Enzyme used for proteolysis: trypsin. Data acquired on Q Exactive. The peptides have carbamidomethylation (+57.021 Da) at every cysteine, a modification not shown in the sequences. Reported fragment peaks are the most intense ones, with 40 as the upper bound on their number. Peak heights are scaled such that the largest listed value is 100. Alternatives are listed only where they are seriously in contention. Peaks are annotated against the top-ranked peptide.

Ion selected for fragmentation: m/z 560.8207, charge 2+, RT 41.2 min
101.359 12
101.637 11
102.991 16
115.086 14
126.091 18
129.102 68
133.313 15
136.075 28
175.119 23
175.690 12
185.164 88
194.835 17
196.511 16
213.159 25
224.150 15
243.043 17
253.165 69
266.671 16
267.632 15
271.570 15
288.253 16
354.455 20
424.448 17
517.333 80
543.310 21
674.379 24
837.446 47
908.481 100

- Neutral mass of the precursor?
  By the relation M = (m/z − 1.00728) × 2, M is 1119.627 Da.

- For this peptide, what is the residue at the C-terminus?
  Arginine (R).

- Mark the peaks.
  126.091: immonium K(ac)-17
136.075: immonium Y
175.119: y1
185.164: a2
213.159: b2
674.379: y5
837.446: y6
908.481: y7

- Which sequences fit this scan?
  IVAYSIEK(ac)R (confidence 0.98)